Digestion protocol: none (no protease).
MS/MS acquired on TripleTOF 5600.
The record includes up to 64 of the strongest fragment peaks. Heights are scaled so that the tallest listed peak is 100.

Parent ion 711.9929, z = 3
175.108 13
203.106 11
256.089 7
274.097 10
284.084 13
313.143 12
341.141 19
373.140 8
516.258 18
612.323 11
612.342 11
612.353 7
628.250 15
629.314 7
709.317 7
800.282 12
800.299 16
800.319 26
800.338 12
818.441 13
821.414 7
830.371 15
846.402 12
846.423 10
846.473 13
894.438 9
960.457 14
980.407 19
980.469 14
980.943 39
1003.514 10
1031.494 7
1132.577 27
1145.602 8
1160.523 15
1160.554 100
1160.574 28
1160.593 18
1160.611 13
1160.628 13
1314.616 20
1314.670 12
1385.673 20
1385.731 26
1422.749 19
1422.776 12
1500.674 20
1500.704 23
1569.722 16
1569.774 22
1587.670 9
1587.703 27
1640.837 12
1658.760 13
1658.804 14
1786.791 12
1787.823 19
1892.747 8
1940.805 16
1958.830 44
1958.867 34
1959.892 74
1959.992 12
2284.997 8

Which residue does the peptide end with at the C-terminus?
Glycine, G.

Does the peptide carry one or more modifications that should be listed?
No, none.

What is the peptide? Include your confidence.
RPPFNPHGGAEPGADSAEGDVG (confident, 99%)

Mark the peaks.
m/z 175.108: y2
m/z 256.089: internal-ADS-H2O
m/z 274.097: internal-ADS
m/z 341.141: internal-PGAD
m/z 373.140: internal-AEGD
m/z 516.258: b10 2+
m/z 612.323: b5
m/z 629.314: b12 2+
m/z 818.441: a7
m/z 846.423: b7
m/z 894.438: b18 2+
m/z 960.457: b9
m/z 980.407: b20 2+
m/z 980.943: y21-NH3 2+
m/z 1003.514: a10
m/z 1031.494: b10
m/z 1160.554: b11
m/z 1314.616: b13
m/z 1385.673: b14
m/z 1500.704: b15
m/z 1569.722: b16-H2O
m/z 1587.703: b16
m/z 1658.760: b17
m/z 1787.823: b18
m/z 1959.892: b20